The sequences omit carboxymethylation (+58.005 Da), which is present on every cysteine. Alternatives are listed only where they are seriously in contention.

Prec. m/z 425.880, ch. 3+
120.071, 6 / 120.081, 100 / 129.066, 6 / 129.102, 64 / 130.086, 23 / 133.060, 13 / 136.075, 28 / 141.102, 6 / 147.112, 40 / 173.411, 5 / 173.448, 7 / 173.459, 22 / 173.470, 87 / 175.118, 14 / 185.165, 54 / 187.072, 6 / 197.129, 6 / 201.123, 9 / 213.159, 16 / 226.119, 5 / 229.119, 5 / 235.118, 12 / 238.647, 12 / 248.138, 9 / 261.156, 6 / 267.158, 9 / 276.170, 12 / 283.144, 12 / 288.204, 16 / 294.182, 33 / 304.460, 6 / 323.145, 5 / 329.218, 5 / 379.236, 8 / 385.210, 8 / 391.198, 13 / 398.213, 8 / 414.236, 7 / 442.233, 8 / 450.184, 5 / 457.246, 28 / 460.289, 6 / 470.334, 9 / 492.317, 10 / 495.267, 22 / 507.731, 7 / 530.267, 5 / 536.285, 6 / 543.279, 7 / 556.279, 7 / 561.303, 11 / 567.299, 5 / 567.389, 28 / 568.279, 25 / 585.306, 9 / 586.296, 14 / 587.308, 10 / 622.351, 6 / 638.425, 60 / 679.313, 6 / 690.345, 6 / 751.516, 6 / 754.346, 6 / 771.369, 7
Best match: FKDLGEQ(deam)YFK
Estimated confidence: good, 95%
Not ruled out: -
Explained intensity: 39%
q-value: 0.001
Order not shown by the fragments: F1-K2, L4-G5
Labelled peaks:
mz,ion
120.081,immonium F
129.102,y1-H2O
147.112,y1
294.182,y2
457.246,y3
136.075,immonium Y
568.279,y4-H2O
130.086,y1-NH3
391.198,b3
276.170,b2
561.303,b5
414.236,KDLG internal
690.345,b6
754.346,y6-H2O

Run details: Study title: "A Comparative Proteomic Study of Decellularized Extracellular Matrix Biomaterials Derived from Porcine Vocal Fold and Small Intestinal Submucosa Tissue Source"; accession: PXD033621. Sample source (organism): Sus scrofa. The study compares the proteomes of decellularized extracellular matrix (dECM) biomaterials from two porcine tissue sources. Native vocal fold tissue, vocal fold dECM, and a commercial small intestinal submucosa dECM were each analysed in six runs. Conditions of this sample: material: vocal fold; treatment: native (not decellularized). Enzyme: trypsin. MS instrument: Orbitrap Fusion.